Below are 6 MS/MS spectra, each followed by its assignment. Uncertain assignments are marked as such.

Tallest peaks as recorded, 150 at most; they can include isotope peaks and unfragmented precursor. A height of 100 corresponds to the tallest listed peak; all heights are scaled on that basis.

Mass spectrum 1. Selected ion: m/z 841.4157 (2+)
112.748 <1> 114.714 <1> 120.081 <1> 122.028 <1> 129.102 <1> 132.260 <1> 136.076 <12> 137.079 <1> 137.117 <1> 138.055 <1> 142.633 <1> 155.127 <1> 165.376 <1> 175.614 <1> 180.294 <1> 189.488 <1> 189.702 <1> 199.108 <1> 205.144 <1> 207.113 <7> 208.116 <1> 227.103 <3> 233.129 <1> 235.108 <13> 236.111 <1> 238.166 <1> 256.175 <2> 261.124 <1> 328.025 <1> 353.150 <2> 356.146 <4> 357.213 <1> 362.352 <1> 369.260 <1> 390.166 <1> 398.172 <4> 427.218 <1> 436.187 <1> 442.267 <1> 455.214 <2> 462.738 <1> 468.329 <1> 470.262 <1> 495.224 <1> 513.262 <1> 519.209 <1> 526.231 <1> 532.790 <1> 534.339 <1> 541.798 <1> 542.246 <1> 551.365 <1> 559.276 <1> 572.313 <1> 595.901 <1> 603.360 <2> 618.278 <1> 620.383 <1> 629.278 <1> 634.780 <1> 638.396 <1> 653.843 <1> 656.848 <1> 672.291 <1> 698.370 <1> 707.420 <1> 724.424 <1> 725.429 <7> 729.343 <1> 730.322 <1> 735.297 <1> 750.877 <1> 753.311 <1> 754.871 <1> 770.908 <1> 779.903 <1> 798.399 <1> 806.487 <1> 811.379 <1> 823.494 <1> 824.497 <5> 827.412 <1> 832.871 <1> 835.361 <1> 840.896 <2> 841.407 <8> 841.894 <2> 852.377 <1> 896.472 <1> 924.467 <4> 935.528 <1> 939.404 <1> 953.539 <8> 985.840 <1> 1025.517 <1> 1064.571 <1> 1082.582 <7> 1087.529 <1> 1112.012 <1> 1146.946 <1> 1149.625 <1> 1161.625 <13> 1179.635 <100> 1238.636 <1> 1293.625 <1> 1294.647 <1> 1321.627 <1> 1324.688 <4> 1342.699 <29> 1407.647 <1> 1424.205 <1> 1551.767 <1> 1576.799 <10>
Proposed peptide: YHAMSLLDAHTWTK(+8.01) (less likely)
Observed mass: 1680.817 Da
Peaks accounted for: 155.127 y1 +K(+8.01), 256.175 y2 +T, 442.267 y3 +W, 1179.635 y10, 137.117 y1-H2O, 238.166 y2-H2O, 1161.625 y10-H2O, 1293.625 y11-NH3, 750.877 y13-H2O 2+, 798.399 b7-H2O, 832.871 p-NH3 2+, 841.407 p 2+, 136.076 imm. Y, 137.079 imm. Y isotope, 841.894 p 2+ isotope, 1294.647 y11-NH3 isotope

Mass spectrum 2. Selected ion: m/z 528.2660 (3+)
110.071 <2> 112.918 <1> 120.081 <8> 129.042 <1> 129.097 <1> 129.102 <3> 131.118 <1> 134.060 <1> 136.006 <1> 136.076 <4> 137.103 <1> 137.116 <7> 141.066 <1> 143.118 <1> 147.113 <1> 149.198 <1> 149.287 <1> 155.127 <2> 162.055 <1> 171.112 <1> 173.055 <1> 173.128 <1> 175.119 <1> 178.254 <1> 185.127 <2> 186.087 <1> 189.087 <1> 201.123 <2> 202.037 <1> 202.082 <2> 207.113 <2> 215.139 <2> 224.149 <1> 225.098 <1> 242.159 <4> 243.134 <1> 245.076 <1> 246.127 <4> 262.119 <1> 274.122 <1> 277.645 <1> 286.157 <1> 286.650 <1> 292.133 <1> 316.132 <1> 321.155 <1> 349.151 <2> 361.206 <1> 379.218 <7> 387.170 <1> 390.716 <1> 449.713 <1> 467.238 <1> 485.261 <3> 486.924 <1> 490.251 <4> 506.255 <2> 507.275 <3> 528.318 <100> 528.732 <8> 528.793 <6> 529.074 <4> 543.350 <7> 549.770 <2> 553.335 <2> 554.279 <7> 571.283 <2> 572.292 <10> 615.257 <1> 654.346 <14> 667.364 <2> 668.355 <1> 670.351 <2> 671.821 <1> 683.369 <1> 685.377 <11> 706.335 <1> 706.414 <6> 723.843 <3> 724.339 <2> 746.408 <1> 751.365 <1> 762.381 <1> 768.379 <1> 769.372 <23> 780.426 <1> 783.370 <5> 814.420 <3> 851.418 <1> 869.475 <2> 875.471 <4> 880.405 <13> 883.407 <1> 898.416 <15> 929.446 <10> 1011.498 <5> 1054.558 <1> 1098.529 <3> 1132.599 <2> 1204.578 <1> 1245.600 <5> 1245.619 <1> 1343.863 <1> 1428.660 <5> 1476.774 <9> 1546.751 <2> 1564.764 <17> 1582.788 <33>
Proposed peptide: K(+8.01)SNFSLEDFQHSK(+8.01) (almost certain)
Mods: a heavy SILAC label on K1 and a heavy SILAC label on K13
Backbone bonds with an ion: 12 of 12
Observed mass: 1581.776 Da
Peaks accounted for: 155.127 y1 +K(+8.01), 242.159 y2 +S, 379.218 y3 +H, 507.275 y4 +Q, 654.346 y5 +F, 769.372 y6 +D, 898.416 y7 +E, 449.713 y7 2+, 1011.498 y8 +L, 506.255 y8 2+, 1098.529 y9 +S, 549.770 y9 2+, 1245.600 y10 +F, 723.843 y12 2+ +SN, 224.149 b2 +K(+8.01)S, 485.261 b4 +NF, 243.134 b4 2+, 572.292 b5 +S, 286.650 b5 2+, 685.377 b6 +L, 814.420 b7 +E, 929.446 b8 +D, 1204.578 b10 +FQ, 1428.660 b12 +HS, 137.116 y1-H2O, 361.206 y3-H2O, 490.251 y4-NH3, 751.365 y6-H2O, 880.405 y7-H2O, 554.279 b5-H2O, 277.645 b5-H2O 2+, 667.364 b6-H2O, 668.355 b6-NH3, 1582.788 p, 173.128 internal SL-CO, 201.123 internal SL, 202.082 internal SN, 225.098 internal HS, 245.076 internal ED, 262.119 internal NF, 349.151 internal SNF, 110.071 imm. H, 120.081 imm. F, 724.339 y12 2+ isotope

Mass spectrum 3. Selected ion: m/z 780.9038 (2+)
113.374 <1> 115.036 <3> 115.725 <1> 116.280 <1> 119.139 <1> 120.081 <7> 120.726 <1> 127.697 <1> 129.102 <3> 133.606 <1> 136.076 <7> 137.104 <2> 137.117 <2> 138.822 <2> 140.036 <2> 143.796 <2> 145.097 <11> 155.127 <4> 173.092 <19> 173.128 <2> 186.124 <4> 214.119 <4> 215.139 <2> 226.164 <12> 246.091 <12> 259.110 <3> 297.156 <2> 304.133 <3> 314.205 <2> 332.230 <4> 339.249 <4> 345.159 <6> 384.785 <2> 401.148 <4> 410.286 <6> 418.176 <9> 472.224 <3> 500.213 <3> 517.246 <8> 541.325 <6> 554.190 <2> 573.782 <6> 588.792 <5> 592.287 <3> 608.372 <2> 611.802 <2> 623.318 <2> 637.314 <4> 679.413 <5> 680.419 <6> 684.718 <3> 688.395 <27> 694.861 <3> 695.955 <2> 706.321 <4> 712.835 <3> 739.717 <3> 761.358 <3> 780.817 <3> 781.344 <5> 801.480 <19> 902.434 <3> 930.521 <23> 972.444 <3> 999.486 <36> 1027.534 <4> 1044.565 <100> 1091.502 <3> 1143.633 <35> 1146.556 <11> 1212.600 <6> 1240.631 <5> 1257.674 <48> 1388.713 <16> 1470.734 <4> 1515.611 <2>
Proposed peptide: TAMNVNEIFMAIAK(+8.01) (almost certain)
Mods: a heavy SILAC label on K14
Backbone bonds with an ion: 12 of 13
Observed mass: 1559.793 Da
Peaks accounted for: 155.127 y1 +K(+8.01), 226.164 y2 +A, 339.249 y3 +I, 410.286 y4 +A, 541.325 y5 +M, 688.395 y6 +F, 801.480 y7 +I, 930.521 y8 +E, 1044.565 y9 +N, 1143.633 y10 +V, 1257.674 y11 +N, 1388.713 y12 +M, 694.861 y12 2+, 173.092 b2 +TA, 304.133 b3 +M, 418.176 b4 +N, 517.246 b5 +V, 137.117 y1-H2O, 1027.534 y9-NH3, 401.148 b4-NH3, 500.213 b5-NH3, 145.097 a2, 186.124 internal NV-CO, 214.119 internal NV, 246.091 internal MN, 345.159 internal MNV, 120.081 imm. F

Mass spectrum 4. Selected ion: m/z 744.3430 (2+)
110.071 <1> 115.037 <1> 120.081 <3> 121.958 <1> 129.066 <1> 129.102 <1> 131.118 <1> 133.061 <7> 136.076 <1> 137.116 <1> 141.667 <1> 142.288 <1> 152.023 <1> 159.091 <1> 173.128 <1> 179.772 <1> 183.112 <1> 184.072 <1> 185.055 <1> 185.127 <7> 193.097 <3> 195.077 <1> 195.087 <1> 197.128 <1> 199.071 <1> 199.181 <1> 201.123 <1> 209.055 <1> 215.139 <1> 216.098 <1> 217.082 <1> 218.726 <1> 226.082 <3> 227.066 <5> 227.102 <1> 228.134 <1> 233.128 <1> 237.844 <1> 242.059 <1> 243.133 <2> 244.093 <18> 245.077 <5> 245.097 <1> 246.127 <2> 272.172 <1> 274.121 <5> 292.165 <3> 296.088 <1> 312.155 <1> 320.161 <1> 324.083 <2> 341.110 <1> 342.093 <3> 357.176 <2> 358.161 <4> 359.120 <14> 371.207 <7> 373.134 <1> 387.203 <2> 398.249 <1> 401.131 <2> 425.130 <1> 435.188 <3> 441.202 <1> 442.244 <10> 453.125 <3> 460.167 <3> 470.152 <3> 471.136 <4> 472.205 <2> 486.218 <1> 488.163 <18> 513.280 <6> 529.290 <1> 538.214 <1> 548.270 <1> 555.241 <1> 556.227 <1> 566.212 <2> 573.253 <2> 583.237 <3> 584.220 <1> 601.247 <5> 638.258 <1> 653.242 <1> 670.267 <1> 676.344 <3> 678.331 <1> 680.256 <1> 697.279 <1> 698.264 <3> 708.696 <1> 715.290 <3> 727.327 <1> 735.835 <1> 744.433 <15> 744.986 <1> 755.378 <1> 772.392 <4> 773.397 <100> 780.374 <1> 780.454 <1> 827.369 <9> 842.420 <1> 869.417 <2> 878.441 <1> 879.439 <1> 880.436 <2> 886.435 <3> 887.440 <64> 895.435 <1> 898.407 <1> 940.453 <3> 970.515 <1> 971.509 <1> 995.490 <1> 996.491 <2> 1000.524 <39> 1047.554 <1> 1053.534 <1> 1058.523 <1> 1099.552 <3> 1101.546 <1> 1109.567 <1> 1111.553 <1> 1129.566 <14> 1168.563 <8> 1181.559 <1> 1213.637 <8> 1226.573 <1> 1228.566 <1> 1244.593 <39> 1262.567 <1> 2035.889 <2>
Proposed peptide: DQDELNPYAAWR(+10.01) (almost certain)
Mods: a heavy SILAC label on R12
Backbone bonds with an ion: 10 of 11
Observed mass: 1486.671 Da
Peaks accounted for: 185.127 y1 +R(+10.01), 371.207 y2 +W, 442.244 y3 +A, 513.280 y4 +A, 676.344 y5 +Y, 773.397 y6 +P, 387.203 y6 2+, 887.440 y7 +N, 1000.524 y8 +L, 1129.566 y9 +E, 1244.593 y10 +D, 244.093 b2 +DQ, 359.120 b3 +D, 488.163 b4 +E, 601.247 b5 +L, 715.290 b6 +N, 1111.553 y9-H2O, 1226.573 y10-H2O, 226.082 b2-H2O, 227.066 b2-NH3, 341.110 b3-H2O, 342.093 b3-NH3, 470.152 b4-H2O, 471.136 b4-NH3, 583.237 b5-H2O, 584.220 b5-NH3, 697.279 b6-H2O, 698.264 b6-NH3, 216.098 a2, 460.167 a4, 573.253 a5, 735.835 p-NH3 2+, 215.139 internal EL-CO, 217.082 internal DE-CO, 228.134 internal LN, 243.133 internal EL, 245.077 internal DE, 357.176 internal ELN, 358.161 internal DEL, 373.134 internal QDE, 472.205 internal DELN, 486.218 internal QDEL, 136.076 imm. Y, 159.091 imm. W, 245.097 b2 isotope

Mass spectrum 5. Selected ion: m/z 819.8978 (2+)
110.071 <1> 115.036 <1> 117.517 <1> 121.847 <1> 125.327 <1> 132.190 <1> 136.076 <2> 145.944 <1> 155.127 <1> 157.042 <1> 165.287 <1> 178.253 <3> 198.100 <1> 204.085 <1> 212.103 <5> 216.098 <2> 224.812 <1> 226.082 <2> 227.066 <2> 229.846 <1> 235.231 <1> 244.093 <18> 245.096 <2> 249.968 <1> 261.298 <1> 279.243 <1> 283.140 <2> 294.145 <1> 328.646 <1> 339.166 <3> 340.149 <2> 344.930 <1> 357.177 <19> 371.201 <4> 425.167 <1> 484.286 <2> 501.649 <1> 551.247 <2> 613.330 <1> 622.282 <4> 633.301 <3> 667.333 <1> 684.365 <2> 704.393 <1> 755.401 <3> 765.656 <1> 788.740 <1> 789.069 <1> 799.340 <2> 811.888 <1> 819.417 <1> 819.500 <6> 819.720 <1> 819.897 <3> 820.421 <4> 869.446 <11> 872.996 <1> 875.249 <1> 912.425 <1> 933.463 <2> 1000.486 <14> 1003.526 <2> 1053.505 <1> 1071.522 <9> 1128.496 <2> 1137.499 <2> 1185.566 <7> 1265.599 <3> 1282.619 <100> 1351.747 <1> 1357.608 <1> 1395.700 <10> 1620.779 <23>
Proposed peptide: QDLPNAMNAAEITDK(+8.01) (almost certain)
Mods: a heavy SILAC label on K15
Backbone bonds with an ion: 12 of 14
Observed mass: 1637.781 Da
Peaks accounted for: 155.127 y1 +K(+8.01), 371.201 y3 +TD, 484.286 y4 +I, 613.330 y5 +E, 684.365 y6 +A, 755.401 y7 +A, 869.446 y8 +N, 1000.486 y9 +M, 1071.522 y10 +A, 1185.566 y11 +N, 1282.619 y12 +P, 1395.700 y13 +L, 244.093 b2 +QD, 357.177 b3 +L, 667.333 y6-NH3, 1053.505 y10-H2O, 1265.599 y12-NH3, 633.301 y12-NH3 2+, 226.082 b2-H2O, 227.066 b2-NH3, 339.166 b3-H2O, 340.149 b3-NH3, 551.247 b5-NH3, 622.282 b6-NH3, 1137.499 b11-H2O, 216.098 a2, 819.897 p 2+, 212.103 internal PN, 283.140 internal PNA, 245.096 b2 isotope

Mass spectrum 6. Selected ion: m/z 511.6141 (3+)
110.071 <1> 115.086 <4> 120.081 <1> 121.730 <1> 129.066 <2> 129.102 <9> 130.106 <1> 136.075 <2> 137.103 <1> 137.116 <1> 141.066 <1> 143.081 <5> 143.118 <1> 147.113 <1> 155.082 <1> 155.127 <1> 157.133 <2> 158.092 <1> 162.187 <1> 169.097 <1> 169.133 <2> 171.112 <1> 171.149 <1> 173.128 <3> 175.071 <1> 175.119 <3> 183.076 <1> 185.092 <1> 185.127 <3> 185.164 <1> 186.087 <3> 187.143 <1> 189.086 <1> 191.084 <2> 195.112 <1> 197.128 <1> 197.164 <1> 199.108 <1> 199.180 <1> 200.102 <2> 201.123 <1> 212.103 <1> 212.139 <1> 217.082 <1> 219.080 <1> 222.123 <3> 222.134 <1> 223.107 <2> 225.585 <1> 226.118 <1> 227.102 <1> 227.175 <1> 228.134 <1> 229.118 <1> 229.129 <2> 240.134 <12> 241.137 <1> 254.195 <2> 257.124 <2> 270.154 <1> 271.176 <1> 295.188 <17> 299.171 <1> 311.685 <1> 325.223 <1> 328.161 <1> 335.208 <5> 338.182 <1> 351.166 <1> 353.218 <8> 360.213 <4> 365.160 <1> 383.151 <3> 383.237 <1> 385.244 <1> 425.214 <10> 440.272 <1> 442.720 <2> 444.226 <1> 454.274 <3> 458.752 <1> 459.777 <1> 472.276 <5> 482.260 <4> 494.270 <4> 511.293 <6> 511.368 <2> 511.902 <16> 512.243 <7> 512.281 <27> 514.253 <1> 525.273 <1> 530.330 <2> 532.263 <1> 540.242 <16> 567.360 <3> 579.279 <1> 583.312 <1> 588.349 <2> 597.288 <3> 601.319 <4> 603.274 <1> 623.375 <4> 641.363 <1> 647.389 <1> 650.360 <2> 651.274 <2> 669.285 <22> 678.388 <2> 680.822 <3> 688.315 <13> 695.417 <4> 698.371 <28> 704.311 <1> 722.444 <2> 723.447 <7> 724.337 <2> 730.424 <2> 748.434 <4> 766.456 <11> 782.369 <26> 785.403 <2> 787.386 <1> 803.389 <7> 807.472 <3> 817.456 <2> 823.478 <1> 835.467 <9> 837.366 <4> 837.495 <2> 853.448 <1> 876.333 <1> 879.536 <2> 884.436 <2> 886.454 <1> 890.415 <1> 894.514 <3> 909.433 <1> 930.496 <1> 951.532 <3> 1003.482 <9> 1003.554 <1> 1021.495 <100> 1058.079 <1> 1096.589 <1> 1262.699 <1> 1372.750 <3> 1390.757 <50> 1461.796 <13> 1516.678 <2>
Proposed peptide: AAGAR(+10.01)PLTSPESLSR(+10.01) (almost certain)
Mods: a heavy SILAC label on R5 and a heavy SILAC label on R15
Backbone bonds with an ion: 12 of 14
Observed mass: 1531.820 Da
Peaks accounted for: 185.127 y1 +R(+10.01), 385.244 y3 +LS, 472.276 y4 +S, 601.319 y5 +E, 698.371 y6 +P, 785.403 y7 +S, 886.454 y8 +T, 1096.589 y10 +PL, 1262.699 y11 +R(+10.01), 1390.757 y13 +GA, 1461.796 y14 +A, 143.081 b2 +AA, 200.102 b3 +G, 647.389 b7, 748.434 b8 +T, 835.467 b9 +S, 583.312 y5-H2O, 1372.750 y13-H2O, 730.424 b8-H2O, 817.456 b9-H2O, 115.086 a2, 807.472 a9, 335.208 internal AR(+10.01)P, 514.253 internal PESLS

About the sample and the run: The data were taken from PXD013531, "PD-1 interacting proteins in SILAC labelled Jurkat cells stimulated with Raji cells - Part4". Species: Homo sapiens. Experimental condition: strain: Jurkat T cells with heavy-labelled Raji B cells; material: PD-1-OST affinity-purified complexes from cell lysate; extract: Strep-Tactin affinity purification. Digestion enzyme: trypsin. Instrument used: Orbitrap Fusion Lumos. These are deconvoluted peaks, so an ion of higher charge, the precursor included, can appear at its 1+ m/z.